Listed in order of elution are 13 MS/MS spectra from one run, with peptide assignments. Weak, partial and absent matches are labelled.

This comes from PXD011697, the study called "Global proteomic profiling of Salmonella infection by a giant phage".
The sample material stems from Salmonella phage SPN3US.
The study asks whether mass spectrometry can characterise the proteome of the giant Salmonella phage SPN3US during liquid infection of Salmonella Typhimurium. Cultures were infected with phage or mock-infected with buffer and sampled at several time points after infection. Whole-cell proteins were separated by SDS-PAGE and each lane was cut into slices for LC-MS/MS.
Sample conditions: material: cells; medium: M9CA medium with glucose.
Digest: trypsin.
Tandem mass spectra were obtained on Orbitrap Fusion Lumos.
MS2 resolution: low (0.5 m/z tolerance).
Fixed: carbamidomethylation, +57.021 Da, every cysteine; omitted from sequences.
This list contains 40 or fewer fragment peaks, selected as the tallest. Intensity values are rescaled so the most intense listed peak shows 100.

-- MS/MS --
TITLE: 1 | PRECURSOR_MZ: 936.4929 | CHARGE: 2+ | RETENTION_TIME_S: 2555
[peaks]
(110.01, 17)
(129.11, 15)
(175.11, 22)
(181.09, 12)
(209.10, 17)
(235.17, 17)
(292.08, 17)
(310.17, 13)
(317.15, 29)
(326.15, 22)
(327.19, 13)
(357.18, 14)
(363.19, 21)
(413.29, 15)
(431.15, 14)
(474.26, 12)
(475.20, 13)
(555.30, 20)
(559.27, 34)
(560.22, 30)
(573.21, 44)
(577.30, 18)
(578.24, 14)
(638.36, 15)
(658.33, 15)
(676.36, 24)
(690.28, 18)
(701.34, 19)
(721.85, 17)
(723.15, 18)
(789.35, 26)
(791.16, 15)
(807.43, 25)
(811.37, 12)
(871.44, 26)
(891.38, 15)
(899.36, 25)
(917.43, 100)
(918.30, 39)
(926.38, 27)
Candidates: no peptide assigned
Measured neutral mass: 1870.971 Da

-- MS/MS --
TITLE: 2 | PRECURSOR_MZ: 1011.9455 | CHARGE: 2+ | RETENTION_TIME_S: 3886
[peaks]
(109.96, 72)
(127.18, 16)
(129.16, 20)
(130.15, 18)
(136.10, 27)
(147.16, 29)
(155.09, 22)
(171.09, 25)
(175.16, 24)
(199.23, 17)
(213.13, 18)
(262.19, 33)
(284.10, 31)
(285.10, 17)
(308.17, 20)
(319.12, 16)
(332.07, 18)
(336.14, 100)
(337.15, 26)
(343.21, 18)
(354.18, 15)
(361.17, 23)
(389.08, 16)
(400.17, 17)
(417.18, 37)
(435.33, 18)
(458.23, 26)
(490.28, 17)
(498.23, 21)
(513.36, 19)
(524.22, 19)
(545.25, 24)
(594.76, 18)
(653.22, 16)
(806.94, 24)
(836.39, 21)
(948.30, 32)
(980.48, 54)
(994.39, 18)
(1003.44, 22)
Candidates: unassigned
Measured neutral mass: 2021.876 Da

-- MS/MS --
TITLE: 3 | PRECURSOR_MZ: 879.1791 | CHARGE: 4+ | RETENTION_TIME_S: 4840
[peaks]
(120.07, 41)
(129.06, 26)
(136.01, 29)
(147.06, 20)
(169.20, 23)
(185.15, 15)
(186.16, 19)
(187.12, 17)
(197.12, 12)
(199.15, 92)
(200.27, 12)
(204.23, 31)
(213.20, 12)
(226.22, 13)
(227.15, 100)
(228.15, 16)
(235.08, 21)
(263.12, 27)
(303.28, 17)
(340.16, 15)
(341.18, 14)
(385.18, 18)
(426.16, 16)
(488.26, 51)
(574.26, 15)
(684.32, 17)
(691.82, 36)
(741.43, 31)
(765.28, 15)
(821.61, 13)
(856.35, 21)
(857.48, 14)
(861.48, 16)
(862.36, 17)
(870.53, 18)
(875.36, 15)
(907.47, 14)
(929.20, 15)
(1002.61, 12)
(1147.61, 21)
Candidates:
1. LILPDQGLHVDGGQYDM(ox)VNAFSSGQNGPVGQVGK - fairly high, 90%
Mods: oxidation on M17 | Monoisotopic mass: 3512.6994 Da | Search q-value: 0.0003 | Source protein: Putative virion structural protein 24 (SPN3US_0255, G5DEZ8) | Measured neutral mass: 3512.687 Da
Peak annotations: {"immonium F": 120.07, "y1-18": 129.06, "immonium Y": 136.01, "y1": 147.06, "y2-18": 186.16, "a2": 199.15, "y2": 204.23, "b2": 227.15, "y3": 303.28, "b3": 340.16, "y5": 488.26, "y7": 684.32, "y8": 741.43, "b16^2+": 861.48}

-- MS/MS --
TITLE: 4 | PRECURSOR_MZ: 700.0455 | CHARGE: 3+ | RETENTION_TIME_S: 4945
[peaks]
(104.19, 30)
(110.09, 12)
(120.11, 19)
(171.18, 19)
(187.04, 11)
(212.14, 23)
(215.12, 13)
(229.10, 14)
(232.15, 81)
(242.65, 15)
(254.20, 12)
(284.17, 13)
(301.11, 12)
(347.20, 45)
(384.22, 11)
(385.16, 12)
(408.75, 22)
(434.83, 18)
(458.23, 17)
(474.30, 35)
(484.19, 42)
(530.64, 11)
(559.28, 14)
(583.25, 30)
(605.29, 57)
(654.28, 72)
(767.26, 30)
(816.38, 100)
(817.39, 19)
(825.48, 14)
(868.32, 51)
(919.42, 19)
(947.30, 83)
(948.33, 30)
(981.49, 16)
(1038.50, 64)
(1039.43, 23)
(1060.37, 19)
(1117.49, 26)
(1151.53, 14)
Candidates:
1. M(ox)ILCAIAGGLITTLFNFAR - fairly high, 85%
2. other - very low, 15%
Mods: oxidation on M1 | Monoisotopic mass: 2097.1115 Da | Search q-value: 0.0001 | Measured neutral mass: 2097.115 Da
Peak annotations: {"immonium F": 120.11, "y2-17": 229.10, "y4^2+": 254.20, "y6^2+": 384.22, "y7^2+": 434.83, "b5": 605.29, "y5": 654.28, "y6": 767.26, "y7": 868.32, "y17^2+": 919.42}

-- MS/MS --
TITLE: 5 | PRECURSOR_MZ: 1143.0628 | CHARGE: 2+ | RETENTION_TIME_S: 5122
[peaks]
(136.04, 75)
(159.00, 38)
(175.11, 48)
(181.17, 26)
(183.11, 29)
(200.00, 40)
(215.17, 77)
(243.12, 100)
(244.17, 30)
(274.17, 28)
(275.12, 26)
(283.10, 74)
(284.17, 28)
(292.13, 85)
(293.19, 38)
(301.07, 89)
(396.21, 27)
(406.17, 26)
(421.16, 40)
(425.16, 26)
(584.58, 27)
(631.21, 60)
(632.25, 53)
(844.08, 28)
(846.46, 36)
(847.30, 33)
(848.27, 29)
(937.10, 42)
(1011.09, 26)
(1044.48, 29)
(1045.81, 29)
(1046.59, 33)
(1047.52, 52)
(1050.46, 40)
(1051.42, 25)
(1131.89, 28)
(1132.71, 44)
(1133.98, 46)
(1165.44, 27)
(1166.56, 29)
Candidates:
1. AQTLWDELSTHNEEPIFVR - fairly high, 90%
Mods: none | Monoisotopic mass: 2284.1124 Da | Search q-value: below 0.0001 | Measured neutral mass: 2284.111 Da
Peak annotations: {"immonium W": 159.00, "y1": 175.11, "b2-17": 183.11, "b2": 200.00, "y2": 274.17, "b3-18": 283.10, "b3": 301.07, "b4-18": 396.21, "y3": 421.16, "y5": 631.21, "b9": 1044.48, "prec-18^2+": 1133.98}

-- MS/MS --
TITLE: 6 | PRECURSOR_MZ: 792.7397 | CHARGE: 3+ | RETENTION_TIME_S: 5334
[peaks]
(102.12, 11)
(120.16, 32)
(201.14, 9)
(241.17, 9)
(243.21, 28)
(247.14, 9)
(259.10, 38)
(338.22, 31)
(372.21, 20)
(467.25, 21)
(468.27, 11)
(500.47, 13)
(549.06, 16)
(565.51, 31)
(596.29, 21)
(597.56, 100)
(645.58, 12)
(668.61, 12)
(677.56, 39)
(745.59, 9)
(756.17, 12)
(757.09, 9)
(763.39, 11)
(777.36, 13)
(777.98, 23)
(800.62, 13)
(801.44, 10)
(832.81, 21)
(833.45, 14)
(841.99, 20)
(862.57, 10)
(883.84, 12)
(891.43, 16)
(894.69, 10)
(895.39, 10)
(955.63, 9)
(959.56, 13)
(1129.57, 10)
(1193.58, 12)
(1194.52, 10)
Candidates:
1. (pyro)-QLLEEVQSICPPHVTIM(ox)QVR - high, 99%
Mods: cyclisation to pyroglutamate on the N-terminus and oxidation on M17 | Monoisotopic mass: 2375.1977 Da | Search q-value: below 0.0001 | Measured neutral mass: 2375.197 Da
Peak annotations: {"b3": 338.22, "b4": 467.25, "y8^2+": 500.47, "y9^2+": 549.06, "b5": 596.29, "y10^2+": 597.56, "y11^2+": 677.56, "y6": 763.39, "y13^2+": 777.36, "y7": 862.57, "y15^2+": 891.43, "y16^2+": 955.63, "y10": 1193.58, "y10 M+1": 1194.52}

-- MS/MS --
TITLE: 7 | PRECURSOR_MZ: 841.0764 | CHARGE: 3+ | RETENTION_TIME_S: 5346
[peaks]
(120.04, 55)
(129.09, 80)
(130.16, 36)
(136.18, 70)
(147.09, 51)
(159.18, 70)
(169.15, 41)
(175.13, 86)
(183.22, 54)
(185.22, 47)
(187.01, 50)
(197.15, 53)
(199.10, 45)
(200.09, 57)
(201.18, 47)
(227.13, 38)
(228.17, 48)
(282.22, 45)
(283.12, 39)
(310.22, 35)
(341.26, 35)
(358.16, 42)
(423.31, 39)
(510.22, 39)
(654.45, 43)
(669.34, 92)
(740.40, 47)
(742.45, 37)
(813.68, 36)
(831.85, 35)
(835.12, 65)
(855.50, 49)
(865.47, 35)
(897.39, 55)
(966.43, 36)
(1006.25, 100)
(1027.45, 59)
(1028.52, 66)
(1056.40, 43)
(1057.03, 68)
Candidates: unknown
Measured neutral mass: 2520.207 Da

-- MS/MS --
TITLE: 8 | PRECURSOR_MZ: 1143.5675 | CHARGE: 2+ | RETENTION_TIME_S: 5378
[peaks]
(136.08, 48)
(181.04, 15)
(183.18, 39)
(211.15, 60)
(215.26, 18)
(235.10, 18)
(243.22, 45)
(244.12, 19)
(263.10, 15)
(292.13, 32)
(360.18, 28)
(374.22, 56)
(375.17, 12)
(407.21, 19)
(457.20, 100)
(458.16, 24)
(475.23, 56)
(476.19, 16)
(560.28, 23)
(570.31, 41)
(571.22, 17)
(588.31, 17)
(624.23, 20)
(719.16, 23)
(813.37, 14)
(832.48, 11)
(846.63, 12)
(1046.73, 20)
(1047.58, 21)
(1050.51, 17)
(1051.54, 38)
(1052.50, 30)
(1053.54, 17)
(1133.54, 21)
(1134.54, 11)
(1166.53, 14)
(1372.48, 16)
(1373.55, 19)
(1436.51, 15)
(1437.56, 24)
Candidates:
1. YVPLYTIPQCITNVM(ox)GWSK - fairly high, 90%
Mods: oxidation on M15 | Monoisotopic mass: 2285.1224 Da | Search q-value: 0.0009 | Source protein: Nucleotide pyrophosphohydrolase (SPN3US_0235, G5DEX8) | Measured neutral mass: 2285.120 Da
Peak annotations: {"a2": 235.10, "b2": 263.10, "b3": 360.18, "y5": 624.23, "y12^2+ or b6-18": 719.16, "b7-18": 832.48, "a9": 1047.58, "y9": 1051.54, "y9 M+1": 1052.50, "y12": 1436.51}

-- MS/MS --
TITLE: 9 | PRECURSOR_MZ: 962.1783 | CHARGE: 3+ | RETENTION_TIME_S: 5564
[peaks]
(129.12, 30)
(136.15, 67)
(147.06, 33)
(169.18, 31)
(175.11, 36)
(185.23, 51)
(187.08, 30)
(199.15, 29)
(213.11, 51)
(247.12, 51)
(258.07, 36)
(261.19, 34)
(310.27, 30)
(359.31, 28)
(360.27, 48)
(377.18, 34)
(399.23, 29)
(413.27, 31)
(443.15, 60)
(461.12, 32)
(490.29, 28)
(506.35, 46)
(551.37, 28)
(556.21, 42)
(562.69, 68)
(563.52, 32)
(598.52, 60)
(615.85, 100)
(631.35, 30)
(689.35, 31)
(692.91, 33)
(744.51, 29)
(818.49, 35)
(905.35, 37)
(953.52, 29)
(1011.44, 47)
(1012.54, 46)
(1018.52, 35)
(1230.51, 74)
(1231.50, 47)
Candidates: no peptide assigned
Measured neutral mass: 2883.513 Da

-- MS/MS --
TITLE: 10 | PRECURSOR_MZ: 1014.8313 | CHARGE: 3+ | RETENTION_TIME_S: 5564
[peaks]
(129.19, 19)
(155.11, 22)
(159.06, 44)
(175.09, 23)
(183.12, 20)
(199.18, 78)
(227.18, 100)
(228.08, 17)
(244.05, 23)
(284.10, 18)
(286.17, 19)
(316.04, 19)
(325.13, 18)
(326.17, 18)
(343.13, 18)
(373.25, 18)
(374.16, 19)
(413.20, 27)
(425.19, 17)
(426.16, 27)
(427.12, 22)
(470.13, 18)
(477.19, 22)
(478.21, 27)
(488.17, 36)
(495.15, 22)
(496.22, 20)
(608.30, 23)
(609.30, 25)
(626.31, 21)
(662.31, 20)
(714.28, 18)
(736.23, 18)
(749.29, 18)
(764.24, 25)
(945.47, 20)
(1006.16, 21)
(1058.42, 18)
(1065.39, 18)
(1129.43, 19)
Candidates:
1. IIVPGMSDIYPAEDLWLANNNM(ox)GSHLR - low, 60%
2. other - low, 40%
Measured neutral mass: 3041.472 Da
Peak annotations: {"immonium W": 159.06, "y1": 175.09, "a2": 199.18, "b2": 227.18, "y3": 425.19, "y4-17": 495.15, "y9": 1058.42, "y10": 1129.43}

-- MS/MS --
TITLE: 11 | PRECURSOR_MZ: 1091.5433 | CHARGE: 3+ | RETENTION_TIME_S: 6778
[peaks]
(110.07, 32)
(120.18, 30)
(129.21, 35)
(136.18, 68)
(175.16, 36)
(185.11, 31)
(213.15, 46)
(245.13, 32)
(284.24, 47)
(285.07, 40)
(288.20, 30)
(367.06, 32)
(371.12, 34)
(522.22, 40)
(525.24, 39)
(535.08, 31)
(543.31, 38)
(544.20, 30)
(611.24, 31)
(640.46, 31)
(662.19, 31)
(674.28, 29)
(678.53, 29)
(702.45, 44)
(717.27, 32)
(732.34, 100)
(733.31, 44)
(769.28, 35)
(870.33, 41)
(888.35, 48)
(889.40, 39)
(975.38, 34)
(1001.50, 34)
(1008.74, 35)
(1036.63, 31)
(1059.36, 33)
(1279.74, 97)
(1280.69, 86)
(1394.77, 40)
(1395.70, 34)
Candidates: not identified
Measured neutral mass: 3271.608 Da

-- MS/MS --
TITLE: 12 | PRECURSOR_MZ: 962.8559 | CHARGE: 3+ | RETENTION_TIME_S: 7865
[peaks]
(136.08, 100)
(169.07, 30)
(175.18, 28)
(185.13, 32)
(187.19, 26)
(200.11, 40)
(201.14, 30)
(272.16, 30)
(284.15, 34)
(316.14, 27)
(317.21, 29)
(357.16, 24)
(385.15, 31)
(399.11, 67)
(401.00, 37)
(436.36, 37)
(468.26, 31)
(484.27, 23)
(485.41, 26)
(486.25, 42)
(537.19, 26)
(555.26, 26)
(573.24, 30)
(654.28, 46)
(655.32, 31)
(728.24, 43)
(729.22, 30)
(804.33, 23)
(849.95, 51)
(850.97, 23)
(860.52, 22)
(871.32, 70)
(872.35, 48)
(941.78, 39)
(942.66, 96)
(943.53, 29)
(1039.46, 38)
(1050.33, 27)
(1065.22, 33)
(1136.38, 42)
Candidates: none found
Measured neutral mass: 2885.546 Da

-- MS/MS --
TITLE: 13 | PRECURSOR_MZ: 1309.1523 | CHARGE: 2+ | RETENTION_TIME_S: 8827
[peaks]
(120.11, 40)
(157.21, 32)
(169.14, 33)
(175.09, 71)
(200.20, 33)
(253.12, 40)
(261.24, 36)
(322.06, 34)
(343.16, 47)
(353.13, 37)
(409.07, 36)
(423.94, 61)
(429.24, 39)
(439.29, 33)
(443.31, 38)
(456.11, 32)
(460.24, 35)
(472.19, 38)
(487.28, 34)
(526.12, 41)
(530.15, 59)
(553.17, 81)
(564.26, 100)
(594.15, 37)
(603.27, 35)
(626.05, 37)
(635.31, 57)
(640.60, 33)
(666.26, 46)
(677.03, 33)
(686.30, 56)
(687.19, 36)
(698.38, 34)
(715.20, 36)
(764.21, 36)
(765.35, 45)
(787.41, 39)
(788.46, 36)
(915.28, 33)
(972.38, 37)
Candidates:
1. (pyro)-QLQAEIVVSLVDSQTEGAMAPYER - fairly high, 90%
Mods: cyclisation to pyroglutamate on the N-terminus | Monoisotopic mass: 2616.2741 Da | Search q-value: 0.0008 | Source protein: Uncharacterized protein (SPN3US_0022, G5DEB5) | Measured neutral mass: 2616.290 Da
Peak annotations: {"y1": 175.09, "b3": 353.13, "b5": 553.17, "y4": 564.26, "y5": 635.31, "b6": 666.26, "b7": 765.35}